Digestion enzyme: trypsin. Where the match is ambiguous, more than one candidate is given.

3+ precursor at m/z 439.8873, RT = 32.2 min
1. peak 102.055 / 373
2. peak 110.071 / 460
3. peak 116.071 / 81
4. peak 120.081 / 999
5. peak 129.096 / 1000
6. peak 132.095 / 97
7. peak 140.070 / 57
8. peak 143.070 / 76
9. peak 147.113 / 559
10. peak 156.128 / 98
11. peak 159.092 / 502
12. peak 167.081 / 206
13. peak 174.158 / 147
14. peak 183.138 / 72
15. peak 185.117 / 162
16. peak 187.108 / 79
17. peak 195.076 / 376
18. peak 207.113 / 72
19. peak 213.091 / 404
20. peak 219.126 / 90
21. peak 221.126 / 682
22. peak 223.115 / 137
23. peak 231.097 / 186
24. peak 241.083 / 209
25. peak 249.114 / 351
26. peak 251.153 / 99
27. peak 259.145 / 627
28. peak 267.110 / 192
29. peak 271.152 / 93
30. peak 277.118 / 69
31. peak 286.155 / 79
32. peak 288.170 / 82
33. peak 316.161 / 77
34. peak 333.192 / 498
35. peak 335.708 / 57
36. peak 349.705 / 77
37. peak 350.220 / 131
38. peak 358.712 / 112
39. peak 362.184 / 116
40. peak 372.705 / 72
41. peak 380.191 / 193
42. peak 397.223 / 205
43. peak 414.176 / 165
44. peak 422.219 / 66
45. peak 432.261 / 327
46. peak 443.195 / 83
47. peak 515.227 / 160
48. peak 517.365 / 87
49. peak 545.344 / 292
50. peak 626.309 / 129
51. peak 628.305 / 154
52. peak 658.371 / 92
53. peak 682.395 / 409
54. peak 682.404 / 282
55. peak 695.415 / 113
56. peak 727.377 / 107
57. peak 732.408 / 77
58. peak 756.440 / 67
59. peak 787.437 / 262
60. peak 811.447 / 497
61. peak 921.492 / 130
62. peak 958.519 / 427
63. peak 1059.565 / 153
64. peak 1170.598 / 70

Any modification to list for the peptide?
No, there is none to report.

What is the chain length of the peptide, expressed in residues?
It has 10 residues.

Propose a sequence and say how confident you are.
EETFEHIVWK - very strong, 99%

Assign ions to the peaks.
a1 = 102.055; Imm-H = 110.071; Imm-F = 120.081; y1 = 147.113; Imm-W = 159.092; a2 = 231.097; b2-H2O = 241.083; int EH = 267.110; int FE = 277.118; int VW = 286.155; y2 = 333.192; int HIV = 350.220; int EHI-H2O = 362.184; int EHI = 380.191; y6-H2O 2+ = 397.223; int FEH = 414.176; y3 = 432.261; int TFEH = 515.227; y4 = 545.344; y5 = 682.404; y6 = 811.447; y7 = 958.519; y8 = 1059.565; y9-H2O = 1170.598